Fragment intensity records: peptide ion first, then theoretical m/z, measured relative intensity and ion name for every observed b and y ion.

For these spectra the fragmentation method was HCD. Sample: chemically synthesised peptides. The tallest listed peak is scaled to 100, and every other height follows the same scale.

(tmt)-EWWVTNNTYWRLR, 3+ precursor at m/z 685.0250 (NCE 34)
175.119 <100> <y(1)>,
731.371 <36> <b(3)>,
359.213 <22> <b(1)>,
545.292 <22> <b(2)>,
830.440 <17> <b(4)>,
288.203 <15> <y(2)>,
847.931 <12> <y(12)^2>,
612.318 <10> <y(9)^2>,
939.978 <8> <b(12)^2>,
661.852 <7> <y(10)^2>,
931.488 <7> <b(5)>,
630.383 <6> <y(4)>,
754.891 <6> <y(11)^2>,
397.227 <5> <y(5)^2>,
504.772 <5> <y(7)^2>,
447.751 <4> <y(6)^2>,
315.695 <3> <y(4)^2>,
793.447 <3> <y(5)>,
1045.530 <3> <b(6)>,
894.494 <2> <y(6)>,
222.656 <1> <y(3)^2>

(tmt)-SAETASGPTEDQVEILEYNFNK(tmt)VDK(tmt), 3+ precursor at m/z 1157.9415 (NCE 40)
376.276 <100> <y(1)>,
689.367 <89> <b(5)>,
776.399 <81> <b(6)>,
833.420 <79> <b(7)>,
618.330 <66> <b(4)>,
517.282 <64> <b(3)>,
1275.590 <41> <b(11)>,
317.202 <33> <b(1)>,
388.239 <25> <b(2)>,
491.303 <24> <y(2)>,
590.371 <22> <y(3)>,
1031.521 <19> <b(9)>,
1160.563 <16> <b(10)>,
1403.649 <16> <b(12)>,
1208.740 <14> <y(6)>,
1061.672 <13> <y(5)>,
1322.783 <13> <y(7)>,
1485.847 <13> <y(8)>,
1614.889 <12> <y(9)>,
1631.760 <10> <b(14)>,
743.427 <7> <y(8)^2>,
1502.717 <7> <b(13)>,
1727.973 <7> <y(10)>,
604.874 <6> <y(6)^2>,
864.490 <6> <y(10)^2>,
930.473 <6> <b(8)>,
921.032 <5> <y(11)^2>,
531.340 <3> <y(5)^2>

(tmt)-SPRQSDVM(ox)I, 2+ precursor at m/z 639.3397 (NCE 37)
450.740 <100> <b(6)^2>,
500.275 <17> <b(7)^2>,
573.792 <14> <b(8)^2>,
317.202 <10> <b(1)>,
279.137 <7> <y(2)>,
900.474 <7> <b(6)>,
570.356 <3> <b(3)>,
999.542 <3> <b(7)>,
132.102 <2> <y(1)>,
349.711 <2> <b(4)^2>,
393.227 <2> <b(5)^2>,
961.477 <2> <y(8)>

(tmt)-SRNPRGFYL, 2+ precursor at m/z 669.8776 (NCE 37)
604.330 <100> <b(8)^2>,
420.754 <91> <b(5)^2>,
752.409 <82> <y(6)>,
295.165 <64> <y(2)>,
587.346 <55> <b(3)>,
473.303 <45> <b(2)>,
866.452 <45> <y(7)>,
522.799 <36> <b(7)^2>,
317.202 <18> <b(1)>,
449.264 <9> <b(6)^2>,
684.399 <9> <b(4)>

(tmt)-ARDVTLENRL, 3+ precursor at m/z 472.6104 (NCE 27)
507.793 <100> <b(7)^2>,
286.671 <77> <b(3)^2>,
402.246 <49> <y(3)>,
531.289 <25> <y(4)>,
443.271 <19> <b(6)^2>,
644.373 <17> <y(5)>,
564.814 <15> <b(8)^2>,
229.158 <12> <b(2)^2>,
386.729 <12> <b(5)^2>,
844.489 <12> <y(7)>,
745.420 <11> <y(6)>,
336.206 <8> <b(4)^2>,
132.102 <6> <y(1)>,
322.690 <5> <y(5)^2>,
373.214 <4> <y(6)^2>,
288.203 <2> <y(2)>,
959.516 <2> <y(8)>,
301.207 <1> <b(1)>

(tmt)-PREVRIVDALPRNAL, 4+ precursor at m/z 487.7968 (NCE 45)
597.861 <100> <b(8)^2>,
398.910 <82> <b(8)^3>,
570.336 <82> <y(5)>,
633.380 <32> <b(9)^2>,
289.850 <24> <b(5)^3>,
754.457 <20> <y(7)>,
132.102 <15> <y(1)>,
434.272 <13> <b(5)^2>,
540.348 <13> <b(7)^2>,
612.367 <12> <b(3)>,
242.166 <11> <b(2)^2>,
422.589 <11> <b(9)^3>,
306.687 <7> <b(3)^2>,
473.283 <7> <y(4)>,
356.221 <6> <b(4)^2>,
683.420 <6> <y(6)>,
689.922 <6> <b(10)^2>,
327.223 <5> <b(1)>,
327.545 <5> <b(6)^3>,
460.284 <5> <b(10)^3>,
619.372 <5> <y(11)^2>,
203.139 <4> <y(2)>,
490.814 <4> <b(6)^2>,
869.484 <4> <y(8)>,
285.672 <3> <y(5)^2>,
360.568 <3> <b(7)^3>,
668.907 <3> <y(12)^2>,
711.435 <3> <b(4)>,
968.552 <3> <y(9)>,
738.448 <2> <b(11)^2>

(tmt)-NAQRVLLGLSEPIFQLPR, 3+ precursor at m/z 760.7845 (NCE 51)
344.213 <100> <b(1)>,
415.250 <91> <b(2)>,
272.172 <86> <y(2)>,
175.119 <77> <y(1)>,
541.338 <67> <b(8)^2>,
350.209 <62> <b(4)^2>,
543.309 <62> <b(3)>,
641.396 <38> <b(10)^2>,
597.880 <36> <b(9)^2>,
705.917 <35> <b(11)^2>,
870.520 <33> <y(7)>,
660.383 <29> <y(5)>,
754.443 <21> <b(12)^2>,
456.285 <20> <b(6)^2>,
512.827 <20> <b(7)^2>,
385.256 <18> <y(3)>,
513.314 <18> <y(4)>,
773.467 <12> <y(6)>,
399.743 <11> <b(5)^2>,
699.410 <9> <b(4)>,
1081.668 <9> <b(8)>,
1256.700 <9> <y(11)>,
1086.594 <6> <y(9)>,
193.132 <3> <y(3)^2>,
911.562 <3> <b(6)>,
1024.646 <3> <b(7)>,
1194.752 <3> <b(9)>

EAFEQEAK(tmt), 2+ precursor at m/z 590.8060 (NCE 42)
447.313 <100> <y(2)>,
376.276 <77> <y(1)>,
576.355 <63> <y(3)>,
201.087 <44> <b(2)>,
704.414 <33> <y(4)>,
833.457 <14> <y(5)>,
348.155 <8> <b(3)>

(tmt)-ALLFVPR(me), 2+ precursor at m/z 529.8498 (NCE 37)
301.207 <100> <b(1)>,
527.375 <91> <b(3)>,
189.135 <80> <y(1)>,
414.291 <69> <b(2)>,
674.444 <57> <b(4)>,
286.187 <48> <y(2)>,
773.512 <22> <b(5)>,
532.324 <20> <y(4)>,
645.408 <14> <y(5)>,
758.492 <10> <y(6)>,
385.256 <9> <y(3)>

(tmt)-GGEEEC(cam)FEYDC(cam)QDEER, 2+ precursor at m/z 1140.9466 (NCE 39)
836.320 <100> <y(6)>,
433.204 <64> <y(3)>,
175.119 <53> <y(1)>,
304.162 <50> <y(2)>,
891.372 <38> <b(6)>,
473.256 <36> <b(3)>,
602.298 <36> <b(4)>,
731.341 <33> <b(5)>,
1167.483 <30> <b(8)>,
287.192 <18> <b(1)>,
1038.440 <17> <b(7)>,
1114.411 <17> <y(8)>,
344.213 <14> <b(2)>,
1445.573 <12> <b(10)>,
951.347 <11> <y(7)>,
1243.453 <7> <y(9)>

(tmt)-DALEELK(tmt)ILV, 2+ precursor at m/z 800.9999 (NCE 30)
742.460 <100> <b(9)^2>,
685.918 <88> <b(8)^2>,
629.376 <50> <b(7)^2>,
345.197 <16> <b(1)>,
787.404 <11> <b(5)>,
416.234 <9> <b(2)>,
529.318 <9> <b(3)>,
658.361 <9> <b(4)>,
814.596 <8> <y(5)>,
1072.682 <7> <y(7)>,
701.512 <6> <y(4)>,
943.639 <6> <y(6)>,
1256.803 <6> <y(9)>,
900.488 <5> <b(6)>,
1185.766 <3> <y(8)>,
231.170 <1> <y(2)>

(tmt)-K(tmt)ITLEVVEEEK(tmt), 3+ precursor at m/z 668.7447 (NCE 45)
522.347 <100> <b(5)^2>,
401.284 <70> <b(3)^2>,
376.276 <44> <y(1)>,
457.826 <34> <b(4)^2>,
1043.687 <28> <b(5)>,
505.318 <26> <y(2)>,
763.404 <26> <y(4)>,
294.218 <24> <b(1)^2>,
587.428 <24> <b(1)>,
350.760 <23> <b(2)^2>,
634.361 <20> <y(3)>,
571.881 <16> <b(6)^2>,
862.472 <16> <y(5)>,
801.560 <13> <b(3)>,
914.644 <12> <b(4)>,
700.512 <11> <b(2)>,
621.415 <5> <b(7)^2>,
961.540 <5> <y(6)>,
1142.755 <5> <b(6)>,
1090.583 <3> <y(7)>

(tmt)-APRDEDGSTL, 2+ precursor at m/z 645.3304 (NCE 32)
457.232 <100> <b(6)^2>,
579.783 <20> <b(9)^2>,
301.207 <12> <b(1)>,
233.150 <10> <y(2)>,
399.719 <10> <b(5)^2>,
989.453 <9> <y(9)>,
529.259 <8> <b(8)^2>,
485.743 <4> <b(7)^2>,
669.388 <3> <b(4)>,
1057.511 <3> <b(8)>,
132.102 <2> <y(1)>,
913.458 <2> <b(6)>,
970.479 <1> <b(7)>